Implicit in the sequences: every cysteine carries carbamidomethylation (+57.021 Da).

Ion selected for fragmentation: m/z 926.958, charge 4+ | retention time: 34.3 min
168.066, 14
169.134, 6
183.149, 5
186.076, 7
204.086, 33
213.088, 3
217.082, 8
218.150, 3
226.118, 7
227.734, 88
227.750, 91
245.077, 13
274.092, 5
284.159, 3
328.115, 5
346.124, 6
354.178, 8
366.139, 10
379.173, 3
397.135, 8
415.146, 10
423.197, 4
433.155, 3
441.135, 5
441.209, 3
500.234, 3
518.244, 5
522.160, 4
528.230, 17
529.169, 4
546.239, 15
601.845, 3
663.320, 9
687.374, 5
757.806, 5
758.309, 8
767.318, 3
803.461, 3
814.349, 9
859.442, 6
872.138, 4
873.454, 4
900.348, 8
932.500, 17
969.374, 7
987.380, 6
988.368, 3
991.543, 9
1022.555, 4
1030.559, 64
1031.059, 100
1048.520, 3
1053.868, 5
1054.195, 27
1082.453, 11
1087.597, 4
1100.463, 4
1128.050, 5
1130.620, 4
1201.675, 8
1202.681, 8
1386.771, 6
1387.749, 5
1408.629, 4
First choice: DETSLPDCSSPQQSIPVPGHSVGQPISTGSQTLVAK
ID confidence: fairly confident, 90%
Mods: only the fixed ones
Elemental formula: C156H254N44O58S
Calculated mass: 3703.7999 Da
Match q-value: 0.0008
Neutral mass: 3703.803 Da
Order not shown by the fragments: D1-E2, P6-Q13, S14-I15, P16-V17, P18-Q24, P25-I26, S27-T28, G29-V34, A35-K36
What each peak is: {"y21(2+)+i": 1031.059, "y21(2+)": 1030.559, "b5-H2O": 528.230, "y19(2+)": 932.500, "b5": 546.239, "b2": 245.077, "b4-H2O": 415.146, "y10": 991.543, "y12+i": 1202.681, "a2": 217.082, "y12": 1201.675, "internal-PQQ": 354.178, "b3": 346.124, "b9-H2O": 987.380, "b3-H2O": 328.115, "y31(3+)": 1053.868, "a5": 518.244, "y21(3+)": 687.374, "y11-NH3": 1087.597, "y23(2+)": 1130.620, "y2": 218.150, "b4": 433.155, "internal-PGHS": 379.173, "internal-SPQQ": 441.209, "y8": 803.461}

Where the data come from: Proteins were proteolysed with trypsin. Fragmentation was carried out by HCD.